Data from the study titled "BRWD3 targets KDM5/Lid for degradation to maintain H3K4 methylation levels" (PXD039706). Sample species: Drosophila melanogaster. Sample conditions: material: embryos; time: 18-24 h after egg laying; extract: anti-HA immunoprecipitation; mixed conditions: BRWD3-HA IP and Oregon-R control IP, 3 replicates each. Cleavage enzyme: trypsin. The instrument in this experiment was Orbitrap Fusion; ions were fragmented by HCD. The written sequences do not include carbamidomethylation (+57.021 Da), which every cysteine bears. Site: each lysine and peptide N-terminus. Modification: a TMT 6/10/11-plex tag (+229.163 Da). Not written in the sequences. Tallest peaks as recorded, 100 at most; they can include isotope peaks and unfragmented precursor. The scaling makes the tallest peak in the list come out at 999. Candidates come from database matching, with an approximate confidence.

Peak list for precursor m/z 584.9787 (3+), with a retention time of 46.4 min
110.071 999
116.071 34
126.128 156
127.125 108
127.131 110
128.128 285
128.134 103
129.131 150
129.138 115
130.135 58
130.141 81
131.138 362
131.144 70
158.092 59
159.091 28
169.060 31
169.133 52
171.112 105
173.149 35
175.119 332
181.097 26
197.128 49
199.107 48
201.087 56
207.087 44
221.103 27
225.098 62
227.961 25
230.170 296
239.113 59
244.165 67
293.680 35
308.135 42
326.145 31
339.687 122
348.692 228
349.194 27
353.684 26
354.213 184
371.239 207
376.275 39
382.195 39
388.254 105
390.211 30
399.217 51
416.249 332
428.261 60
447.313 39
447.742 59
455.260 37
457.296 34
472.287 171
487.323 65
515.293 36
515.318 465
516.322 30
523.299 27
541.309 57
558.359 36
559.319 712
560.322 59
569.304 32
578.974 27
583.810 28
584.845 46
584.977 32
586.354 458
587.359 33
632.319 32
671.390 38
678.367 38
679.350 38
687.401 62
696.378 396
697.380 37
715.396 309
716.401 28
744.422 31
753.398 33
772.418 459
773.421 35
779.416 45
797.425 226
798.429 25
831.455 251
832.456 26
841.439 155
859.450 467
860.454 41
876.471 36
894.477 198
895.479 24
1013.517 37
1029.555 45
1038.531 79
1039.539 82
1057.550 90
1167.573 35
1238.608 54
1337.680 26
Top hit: WVAEGSPTHSTPVR, probability 0.99
Mods: only the fixed ones; Chemical formula: C75[13C]4H122N21[15N]O23; Theoretical neutral mass: 1751.9158 Da; Error: -0.9 ppm; Explained intensity: 89%; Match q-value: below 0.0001; Stretches of unproven order: P12-V13
Peak assignments:
  110.071 Imm-H
  126.128 reporter
  127.125 reporter
  127.131 reporter
  128.128 reporter
  128.134 reporter
  129.131 reporter
  129.138 reporter
  130.135 reporter
  130.141 reporter
  131.138 reporter
  131.144 reporter
  158.092 y1-NH3
  159.091 Imm-W
  169.133 PV-CO internal
  171.112 VA internal
  175.119 y1
  181.097 PT-H2O internal
  197.128 PV internal
  199.107 PT internal
  201.087 AE internal
  207.087 HS-H2O internal
  221.103 TH-H2O internal
  225.098 HS internal
  230.170 tag ion
  239.113 TH internal
  308.135 THS-H2O internal
  326.145 THS internal
  339.687 y6-H2O²⁺
  348.692 y6²⁺
  349.194 y6²⁺ 13C
  354.213 y3-NH3
  371.239 y3
  388.254 a1
  390.211 y7-H2O²⁺
  399.217 y7²⁺
  416.249 b1
  447.742 y8²⁺
  455.260 y4-NH3
  472.287 y4
  487.323 a2
  515.318 b2
  516.322 b2 13C
  541.309 y5-H2O
  558.359 a3
  559.319 y5
  560.322 y5 13C
  578.974 p-H2O³⁺
  584.977 p³⁺
  632.319 b10-H2O²⁺
  678.367 y6-H2O
  679.350 y6-NH3
  687.401 a4
  696.378 y6
  697.380 y6 13C
  715.396 b4
  716.401 b4 13C
  744.422 a5
  772.418 b5
  773.421 b5 13C
  779.416 y7-H2O
  797.425 y7
  798.429 y7 13C
  831.455 a6
  832.456 a6 13C
  841.439 b6-H2O
  859.450 b6
  860.454 b6 13C
  876.471 y8-H2O
  894.477 y8
  895.479 y8 13C
  1029.555 a8
  1038.531 y10
  1039.539 b8-H2O
  1057.550 b8
  1167.573 y11
  1238.608 y12
  1337.680 y13